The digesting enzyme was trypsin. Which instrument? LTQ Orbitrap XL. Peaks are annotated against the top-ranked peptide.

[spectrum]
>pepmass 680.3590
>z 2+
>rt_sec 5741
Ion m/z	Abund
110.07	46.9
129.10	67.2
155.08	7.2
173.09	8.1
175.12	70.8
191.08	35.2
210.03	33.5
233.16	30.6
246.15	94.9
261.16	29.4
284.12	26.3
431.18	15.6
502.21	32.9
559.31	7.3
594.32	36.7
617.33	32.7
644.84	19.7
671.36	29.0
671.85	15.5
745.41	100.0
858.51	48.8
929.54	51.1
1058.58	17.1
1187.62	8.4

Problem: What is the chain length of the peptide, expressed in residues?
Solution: Number of residues: 12.

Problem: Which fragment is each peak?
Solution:
155.08,b2-H2O
173.09,b2
175.12,y1
246.15,y2
284.12,b3-H2O
431.18,b4
502.21,b5
594.32,y10 2+
617.33,y5
644.84,y11 2+
671.36,precursor-H2O 2+
671.85,precursor-NH3 2+
745.41,y6
858.51,y7
929.54,y8
1058.58,y9
1187.62,y10

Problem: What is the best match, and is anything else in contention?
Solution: ATEEAIKELQ(+0.98)AR - 98%

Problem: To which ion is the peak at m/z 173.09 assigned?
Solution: The ion at m/z 173.09 is b2, corresponding to the first 2 residues (AT), charge 1+.